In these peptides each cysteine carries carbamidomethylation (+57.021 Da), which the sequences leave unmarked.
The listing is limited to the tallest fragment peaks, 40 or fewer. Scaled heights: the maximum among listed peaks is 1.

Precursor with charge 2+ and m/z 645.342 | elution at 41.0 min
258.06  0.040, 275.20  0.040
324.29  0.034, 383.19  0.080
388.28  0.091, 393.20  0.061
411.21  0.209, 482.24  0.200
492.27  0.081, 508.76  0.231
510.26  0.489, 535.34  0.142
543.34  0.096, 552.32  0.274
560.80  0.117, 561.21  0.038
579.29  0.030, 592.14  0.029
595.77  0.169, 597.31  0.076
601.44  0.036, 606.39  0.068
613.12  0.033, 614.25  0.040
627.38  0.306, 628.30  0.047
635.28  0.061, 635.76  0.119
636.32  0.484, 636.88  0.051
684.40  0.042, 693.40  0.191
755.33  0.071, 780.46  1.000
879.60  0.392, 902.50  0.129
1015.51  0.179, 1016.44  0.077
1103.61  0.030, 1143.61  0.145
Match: VSSHVSSAFLQK
Reliability: 99%
Lower-ranked matches: none found
Chemical formula: C57H92N16O18
Monoisotopic mass: 1288.6776 Da
Share of listed intensity explained: 85%
Ions assigned: 258.06 y2-NH3 | 275.20 y2 | 383.19 a4 | 388.28 y3 | 393.20 b4-H2O | 411.21 b4 | 482.24 a5 | 492.27 b5-H2O | 508.76 y9²⁺ or b10²⁺ | 510.26 b5 | 535.34 y4 | 543.34 y10-H2O²⁺ | 552.32 y10²⁺ | 579.29 b6-H2O | 595.77 y11²⁺ | 597.31 b6 | 606.39 y5 | 636.32 p-H2O²⁺ | 684.40 b7 | 693.40 y6 | 755.33 b8 | 780.46 y7 | 879.60 y8 | 902.50 b9 | 1015.51 b10 | 1016.44 b10 iso1 | 1103.61 y10 | 1143.61 b11

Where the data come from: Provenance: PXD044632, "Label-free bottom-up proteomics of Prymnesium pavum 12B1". The sample is from Prymnesium parvum. Experimental condition: strain: 12B1; material: lyophilized cell pellet; extract: tryptic peptides (urea/SDS lysate). Protein digestion was performed with trypsin. Instrument: Orbitrap Fusion; fragmentation: CID. Low-resolution MS/MS; allow 0.5 m/z on fragment masses.